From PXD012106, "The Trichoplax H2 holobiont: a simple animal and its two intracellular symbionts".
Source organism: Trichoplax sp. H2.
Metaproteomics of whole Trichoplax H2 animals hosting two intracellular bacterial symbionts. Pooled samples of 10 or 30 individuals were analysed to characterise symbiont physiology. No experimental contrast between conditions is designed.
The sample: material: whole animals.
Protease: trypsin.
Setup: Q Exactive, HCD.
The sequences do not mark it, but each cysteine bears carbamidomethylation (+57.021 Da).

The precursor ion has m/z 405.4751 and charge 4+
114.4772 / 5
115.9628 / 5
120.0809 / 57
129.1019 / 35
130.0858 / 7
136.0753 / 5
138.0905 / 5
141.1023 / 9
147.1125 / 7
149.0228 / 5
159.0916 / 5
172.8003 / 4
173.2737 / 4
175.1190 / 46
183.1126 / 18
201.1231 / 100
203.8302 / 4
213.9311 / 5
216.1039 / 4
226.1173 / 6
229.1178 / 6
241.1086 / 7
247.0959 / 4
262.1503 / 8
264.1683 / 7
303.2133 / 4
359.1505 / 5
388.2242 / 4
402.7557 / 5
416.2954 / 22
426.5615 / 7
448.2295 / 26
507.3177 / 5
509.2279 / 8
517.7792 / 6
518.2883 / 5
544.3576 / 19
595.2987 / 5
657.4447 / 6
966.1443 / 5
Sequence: DLLDKDDFLQLKR
Posterior probability: 0.99
Theoretical neutral mass: 1617.8726 Da | Precursor mass error: -0.8 ppm | Backbone bonds with an ion: 10 of 12 | From protein: Glycogen [starch] synthase (TRIADDRAFT_20144, B3RJN2) | Position in protein: 406-418 | Precursor neutral mass: 1617.871 Da
Annotated peaks: Imm-F = 120.0809 | y1 = 175.1190 | a2 = 201.1231 | b2 = 229.1178 | y4-NH3^2+ = 264.1683 | y2 = 303.2133 | y9^3+ = 388.2242 | y6^2+ = 402.7557 | y3 = 416.2954 | y10^3+ = 426.5615 | y8^2+ = 517.7792 | y4 = 544.3576 | y5 = 657.4447